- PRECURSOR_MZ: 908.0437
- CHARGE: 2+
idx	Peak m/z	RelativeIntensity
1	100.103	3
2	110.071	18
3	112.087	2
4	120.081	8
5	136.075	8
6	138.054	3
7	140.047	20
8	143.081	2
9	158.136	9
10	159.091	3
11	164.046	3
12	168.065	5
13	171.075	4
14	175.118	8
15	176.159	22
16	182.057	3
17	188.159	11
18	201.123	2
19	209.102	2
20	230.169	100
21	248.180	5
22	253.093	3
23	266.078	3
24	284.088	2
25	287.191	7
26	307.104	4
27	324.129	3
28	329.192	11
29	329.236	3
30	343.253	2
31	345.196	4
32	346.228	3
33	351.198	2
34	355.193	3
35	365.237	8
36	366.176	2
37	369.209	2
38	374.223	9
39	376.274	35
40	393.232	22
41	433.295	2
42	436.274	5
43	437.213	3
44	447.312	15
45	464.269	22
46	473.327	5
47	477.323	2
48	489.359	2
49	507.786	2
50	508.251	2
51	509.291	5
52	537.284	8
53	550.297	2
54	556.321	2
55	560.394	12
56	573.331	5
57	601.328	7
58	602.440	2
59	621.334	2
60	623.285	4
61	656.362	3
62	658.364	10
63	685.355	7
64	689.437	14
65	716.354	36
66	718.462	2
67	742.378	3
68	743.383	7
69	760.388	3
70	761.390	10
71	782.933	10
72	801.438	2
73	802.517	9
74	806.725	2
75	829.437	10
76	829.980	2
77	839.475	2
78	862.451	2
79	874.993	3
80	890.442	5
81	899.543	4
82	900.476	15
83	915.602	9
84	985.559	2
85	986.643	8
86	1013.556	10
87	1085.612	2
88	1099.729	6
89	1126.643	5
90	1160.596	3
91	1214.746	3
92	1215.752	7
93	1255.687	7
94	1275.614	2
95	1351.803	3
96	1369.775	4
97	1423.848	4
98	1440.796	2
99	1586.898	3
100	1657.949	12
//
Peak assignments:
376.274	y1 +K[TMT6plex]
447.312	y2 +A
560.394	y3 +L
689.437	y4 +E
802.517	y5 +I
915.602	y6 +L
986.643	y7 +A
1099.729	y8 +I
1214.746	y9 +D
1351.803	y10 +H
393.232	b1 +[TMT6plex]-Y
464.269	b2 +A
601.328	b3 +H
716.354	b4 +D
829.437	b5 +I
900.476	b6 +A
1013.556	b7 +L
1126.643	b8 +I
1255.687	b9 +E
365.237	a1
436.274	a2
573.331	a3
801.438	a5
985.559	a7
209.102	internal-AH
253.093	internal-HD
324.129	internal-AHD
366.176	internal-HDI
437.213	internal-AHDI
110.071	Imm-H
136.075	Imm-Y
230.169	cleaved tag
Hits:
* [TMT6plex]-YAHDIALIELAK[TMT6plex] (prob. 0.99)
Modifications: a TMT 6/10/11-plex tag on the N-terminus and a TMT 6/10/11-plex tag on K12; Molecular formula: C79[13C]8H141N17[15N]2O22; Mass error: +1.1 ppm; Matched intensity: 56%; Backbone bonds with an ion: 11 of 11; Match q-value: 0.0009; Protein: Peptidase S1 domain-containing protein (NEMVEDRAFT_v1g229125, A7S0M2); Residues: 72-83; Species: Nematostella vectensis; Measured neutral mass: 1814.073 Da

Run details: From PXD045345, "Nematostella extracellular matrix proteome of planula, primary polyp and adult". This sample is of Nematostella vectensis origin. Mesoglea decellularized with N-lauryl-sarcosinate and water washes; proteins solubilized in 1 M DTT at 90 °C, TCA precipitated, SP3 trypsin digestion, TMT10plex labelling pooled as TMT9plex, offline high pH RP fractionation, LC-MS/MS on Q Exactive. Sample details: material: decellularized mesoglea (extracellular matrix). Digestion of the proteins employed trypsin. The instrument was Q Exactive.